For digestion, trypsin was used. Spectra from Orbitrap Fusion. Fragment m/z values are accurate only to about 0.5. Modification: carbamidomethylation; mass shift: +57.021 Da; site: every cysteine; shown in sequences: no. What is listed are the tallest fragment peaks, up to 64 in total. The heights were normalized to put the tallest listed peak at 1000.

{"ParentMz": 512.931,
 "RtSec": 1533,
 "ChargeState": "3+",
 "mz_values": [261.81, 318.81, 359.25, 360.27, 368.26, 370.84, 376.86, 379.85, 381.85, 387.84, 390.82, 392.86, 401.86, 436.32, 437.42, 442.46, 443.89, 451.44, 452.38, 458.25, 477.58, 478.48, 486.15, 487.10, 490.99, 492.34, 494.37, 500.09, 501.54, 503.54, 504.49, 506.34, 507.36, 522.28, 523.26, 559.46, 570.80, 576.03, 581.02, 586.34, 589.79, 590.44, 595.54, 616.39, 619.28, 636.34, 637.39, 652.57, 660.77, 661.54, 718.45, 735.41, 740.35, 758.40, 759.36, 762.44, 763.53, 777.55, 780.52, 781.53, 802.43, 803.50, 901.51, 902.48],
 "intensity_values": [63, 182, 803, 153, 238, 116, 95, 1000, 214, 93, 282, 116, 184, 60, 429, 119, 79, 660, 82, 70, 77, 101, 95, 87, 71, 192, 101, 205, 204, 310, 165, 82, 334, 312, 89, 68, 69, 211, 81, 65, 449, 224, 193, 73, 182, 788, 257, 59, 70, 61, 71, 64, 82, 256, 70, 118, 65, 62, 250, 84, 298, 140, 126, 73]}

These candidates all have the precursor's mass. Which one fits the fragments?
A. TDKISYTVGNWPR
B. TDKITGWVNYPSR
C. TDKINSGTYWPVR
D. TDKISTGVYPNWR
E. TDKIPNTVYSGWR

Choice B, TDKITGWVNYPSR.

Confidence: very strong, 99%
Marked peaks:
261.81	y4²⁺
318.81	y5²⁺
359.25	y3
360.27	y3+i
368.26	y6²⁺
392.86	b7-H2O²⁺
401.86	b7²⁺
442.46	b8-H2O²⁺
451.44	b8²⁺
458.25	b4
507.36	parent-H2O³⁺
522.28	y4
523.26	y4+i
559.46	b5
581.02	b10-H2O²⁺
589.79	b10²⁺
616.39	b6
619.28	y5-NH3
636.34	y5
637.39	y5+i
660.77	y11²⁺
735.41	y6
802.43	b7
803.50	b7+i
901.51	b8
902.48	b8+i